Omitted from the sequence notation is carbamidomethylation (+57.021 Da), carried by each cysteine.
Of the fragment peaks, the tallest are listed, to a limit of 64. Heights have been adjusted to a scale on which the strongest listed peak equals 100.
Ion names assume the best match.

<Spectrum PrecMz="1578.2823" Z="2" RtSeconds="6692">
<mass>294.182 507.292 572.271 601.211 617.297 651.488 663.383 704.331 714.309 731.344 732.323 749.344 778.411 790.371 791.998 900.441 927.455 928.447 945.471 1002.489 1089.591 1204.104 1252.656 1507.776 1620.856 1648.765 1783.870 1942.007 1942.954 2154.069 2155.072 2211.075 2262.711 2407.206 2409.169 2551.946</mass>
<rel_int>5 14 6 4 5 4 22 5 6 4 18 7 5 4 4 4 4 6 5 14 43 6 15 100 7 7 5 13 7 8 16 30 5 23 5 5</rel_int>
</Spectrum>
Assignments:
294.182: y2 +FK
507.292: y4 +NV
663.383: y6 +GV
778.411: y7 +D
1089.591: y10 +PTL
1252.656: y11 +Y
1507.776: y14 +PGT
1620.856: y15 +L
1942.007: y18 +GTY
2154.069: y20 +PD
2211.075: y21 +G
2407.206: y23 +PV
1204.104: y23++
749.344: b7
945.471: b9 +PV
1002.489: b10 +G
1648.765: b16
617.297: b6-H2O
731.344: b7-H2O
732.323: b7-NH3
927.455: b9-H2O
928.447: b9-NH3
2155.072: y20 isotope
Candidate sequences:
  YGLETANPVGPDGTYLPGTYPTLDGVNVFK 90%
Molecular formula: C145H215N33O46 | Share of listed intensity explained: 86% | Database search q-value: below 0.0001 | From protein: Isoleucine--tRNA ligase (ileS, Q8XA49) | Location: 349-378 | Organism: Escherichia coli | Precursor neutral mass: 3154.550 Da | Residues whose order the peaks leave open: Y1-N7, P8-V9, P11-D12, G13-Y15, P17-T19, P21-L23, G25-V26, N27-V28, F29-K30

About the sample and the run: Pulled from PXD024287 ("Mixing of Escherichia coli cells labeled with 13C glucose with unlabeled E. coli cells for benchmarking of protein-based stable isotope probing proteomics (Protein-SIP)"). The biological material was derived from Escherichia coli. Benchmark for protein-based stable isotope probing (Protein-SIP) algorithms. Escherichia coli was grown to near-complete labeling on M9 glucose in which 1% or 10% of the glucose was single-carbon (13C2) or fully labeled (13C1-6) 13C glucose, in triplicate cultures. Labeled cells were then mixed with unlabeled cells at fixed ratios (50% to 99% unlabeled) to test quantification of partial labeling. The sample: strain: K-12; material: cell pellet; medium: M9 minimal medium with glucose. Proteolysis: trypsin. The instrument was Q Exactive Plus, and the fragmentation method was HCD.